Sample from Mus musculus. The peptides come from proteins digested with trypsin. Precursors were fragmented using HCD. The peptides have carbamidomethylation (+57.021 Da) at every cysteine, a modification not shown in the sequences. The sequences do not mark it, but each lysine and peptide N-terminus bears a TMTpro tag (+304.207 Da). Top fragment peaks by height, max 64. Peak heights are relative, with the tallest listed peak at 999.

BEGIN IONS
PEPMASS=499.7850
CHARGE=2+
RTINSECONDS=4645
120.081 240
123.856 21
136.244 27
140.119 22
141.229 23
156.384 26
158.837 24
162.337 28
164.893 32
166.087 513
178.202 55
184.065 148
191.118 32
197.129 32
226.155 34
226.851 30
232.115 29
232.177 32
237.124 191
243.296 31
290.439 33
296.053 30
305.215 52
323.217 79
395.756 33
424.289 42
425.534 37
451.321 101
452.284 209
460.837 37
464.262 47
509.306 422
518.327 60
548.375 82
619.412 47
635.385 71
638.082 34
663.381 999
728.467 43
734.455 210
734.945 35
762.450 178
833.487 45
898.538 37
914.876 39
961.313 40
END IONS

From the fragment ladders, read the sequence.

The neutral mass is 997.555 Da for the 2+ precursor at m/z 499.7850.

b series from the N-terminal end, starting value H+ (1.007):
b1 452.284: +451.277 = F with the terminal +304.21
b2 509.306: +57.022 = G
b4 663.381: +154.075 = a mass that would fit G + P
b5 762.450: +99.069 = V
b6 833.487: +71.037 = A
From the last b ion to the whole peptide (MH+ - H2O): 147.07 = F

These singly charged ions give only part of the sequence: FG{154.075}VAF.

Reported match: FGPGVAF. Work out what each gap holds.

The gap of 154.075 is PG, calculated 154.074.
Total: 997.556 Da calculated, 997.555 Da from the precursor.

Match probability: 95%
What each peak is: F immonium 120.081, y1+ 166.087, y2+ 237.124, intact tag 305.215, a1+ 424.289, b1+ 452.284, b2+ 509.306, a4+ 635.385, b4+ 663.381, a5+ 734.455, b5+ 762.450, b6+ 833.487